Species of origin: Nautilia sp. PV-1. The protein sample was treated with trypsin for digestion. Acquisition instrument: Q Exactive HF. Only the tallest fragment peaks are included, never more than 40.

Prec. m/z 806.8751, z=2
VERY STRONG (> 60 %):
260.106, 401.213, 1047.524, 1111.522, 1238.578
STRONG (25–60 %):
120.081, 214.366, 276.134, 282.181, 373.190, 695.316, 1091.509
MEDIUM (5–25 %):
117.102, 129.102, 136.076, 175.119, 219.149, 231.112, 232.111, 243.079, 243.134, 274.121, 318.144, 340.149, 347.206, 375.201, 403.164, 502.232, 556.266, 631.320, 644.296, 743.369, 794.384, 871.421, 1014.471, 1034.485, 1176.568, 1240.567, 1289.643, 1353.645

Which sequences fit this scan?
VC[+57.0215]LEPGYVPFEM[+15.9949]R, 0.99

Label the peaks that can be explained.
175.119 y1 | 695.316 y5 | 794.384 y6 | 1014.471 y8 | 1111.522 y9 | 556.266 y9++ | 1240.567 y10 | 1353.645 y11 | 260.106 b2 | 373.190 b3 | 502.232 b4 | 631.320 y5-CH4SO | 1047.524 y9-CH4SO | 1176.568 y10-CH4SO | 1289.643 y11-CH4SO | 232.111 a2 | 318.144 int. PGY | 403.164 int. C[+57.0215]LE | 120.081 immonium F | 136.076 immonium Y

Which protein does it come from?
Binding component of abc transporter (NAMH_0584, B9L8P2, Nautilia profundicola), residues 39 to 51.

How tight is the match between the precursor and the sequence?
Theory gives m/z 806.8785; the error is then -4.3 ppm.